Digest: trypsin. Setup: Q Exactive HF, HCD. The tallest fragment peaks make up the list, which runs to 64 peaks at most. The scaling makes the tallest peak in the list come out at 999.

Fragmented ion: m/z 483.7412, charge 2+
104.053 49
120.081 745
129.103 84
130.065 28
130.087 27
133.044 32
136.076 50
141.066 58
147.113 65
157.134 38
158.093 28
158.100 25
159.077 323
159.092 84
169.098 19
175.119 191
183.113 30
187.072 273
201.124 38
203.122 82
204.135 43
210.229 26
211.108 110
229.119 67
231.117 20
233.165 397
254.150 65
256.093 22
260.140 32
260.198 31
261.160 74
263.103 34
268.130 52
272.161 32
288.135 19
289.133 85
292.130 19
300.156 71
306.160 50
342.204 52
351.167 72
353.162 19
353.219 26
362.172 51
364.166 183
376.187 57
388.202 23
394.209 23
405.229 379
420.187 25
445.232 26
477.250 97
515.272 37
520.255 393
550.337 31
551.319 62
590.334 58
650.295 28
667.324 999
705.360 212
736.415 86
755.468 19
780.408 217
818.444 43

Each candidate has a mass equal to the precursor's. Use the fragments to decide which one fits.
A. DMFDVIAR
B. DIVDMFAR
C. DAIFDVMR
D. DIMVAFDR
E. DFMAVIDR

Choice C (DAIFDVMR).

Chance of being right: 0.99
What each peak is: 175.12 (y1), 306.16 (y2), 405.23 (y3), 520.26 (y4), 667.32 (y5), 780.41 (y6), 187.07 (b2), 300.16 (b3), 158.09 (y1-17), 289.13 (y2-17), 388.20 (y3-17), 650.30 (y5-17), 159.08 (a2), 272.16 (a3), 203.12 (VM-28 internal), 231.12 (VM internal), 233.17 (IF-28 internal), 261.16 (IF internal), 263.10 (FD internal), 362.17 (FDV internal), 376.19 (IFD internal), 104.05 (imm(M)), 120.08 (imm(F))